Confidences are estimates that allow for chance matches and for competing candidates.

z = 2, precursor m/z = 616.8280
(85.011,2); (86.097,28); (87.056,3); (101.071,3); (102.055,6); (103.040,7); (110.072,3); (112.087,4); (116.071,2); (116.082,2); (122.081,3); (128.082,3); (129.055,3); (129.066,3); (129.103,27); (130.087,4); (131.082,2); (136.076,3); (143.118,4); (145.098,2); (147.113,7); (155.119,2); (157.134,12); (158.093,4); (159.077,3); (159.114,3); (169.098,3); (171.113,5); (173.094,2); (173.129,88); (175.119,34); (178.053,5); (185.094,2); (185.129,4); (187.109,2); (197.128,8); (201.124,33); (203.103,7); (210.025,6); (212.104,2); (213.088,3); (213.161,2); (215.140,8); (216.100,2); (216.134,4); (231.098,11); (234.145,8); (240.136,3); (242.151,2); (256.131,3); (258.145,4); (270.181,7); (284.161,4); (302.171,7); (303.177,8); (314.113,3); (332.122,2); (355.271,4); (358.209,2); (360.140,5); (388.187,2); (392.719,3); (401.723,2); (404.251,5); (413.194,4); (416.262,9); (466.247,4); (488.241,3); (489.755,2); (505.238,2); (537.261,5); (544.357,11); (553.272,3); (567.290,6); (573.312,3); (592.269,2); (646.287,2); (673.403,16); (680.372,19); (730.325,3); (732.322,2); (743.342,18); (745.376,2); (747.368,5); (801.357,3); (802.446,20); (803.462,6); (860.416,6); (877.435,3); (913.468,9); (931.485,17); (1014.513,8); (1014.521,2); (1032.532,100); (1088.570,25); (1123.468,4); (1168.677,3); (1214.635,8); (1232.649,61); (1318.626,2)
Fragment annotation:
- 175.119: y1+ +R
- 303.177: y2+ +Q
- 416.262: y3+ +L
- 544.357: y4+ +K
- 673.403: y5+ +E
- 802.446: y6+ +E
- 401.723: y6++
- 931.485: y7+ +E
- 466.247: y7++
- 1032.532: y8+ +T
- 573.312: y9++ +I
- 201.124: b2+ +SI
- 302.171: b3+ +T
- 158.093: y1-NH3+
- 392.719: y6-H2O++
- 1014.521: y8-H2O+
- 284.161: b3-H2O+
- 173.129: a2+
- 1232.649: precursor+
- 197.128: internal IT-H2O
- 203.103: internal TE-CO
- 213.088: internal TE-H2O
- 215.140: internal IT
- 231.098: internal TE
- 240.136: internal EK-H2O
- 242.151: internal LQ
- 258.145: internal EK
- 360.140: internal TEE
- 86.097: L/I immonium
- 101.071: Q immonium
- 102.055: E immonium
- 112.087: R-NH3 immonium
Best candidate: SITEEEKLQR
Reliability: 99%
Alternatives: none close
Modified residues: none
Monoisotopic mass: 1231.6408 Da
Mass error: +0.5 ppm
Backbone bonds with an ion: 9 of 9
From protein: Ribosomal RNA-processing protein 14 (RRP14, P36080)
Protein's organism: Saccharomyces cerevisiae
Neutral mass: 1231.641 Da

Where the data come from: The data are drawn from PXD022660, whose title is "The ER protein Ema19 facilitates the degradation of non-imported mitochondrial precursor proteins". Organisms in this study: Chlamydomonas reinhardtii and Saccharomyces cerevisiae. Sample details: material: cell lysate; medium: full medium with 2% glucose; extract: GFP-Trap co-immunoprecipitation, on-bead tryptic digest. Digestion was done with trypsin. The mass spectrometer used for acquisition was Q Exactive HF. Fragment peaks have been charge-reduced to 1+ wherever their charge could be determined.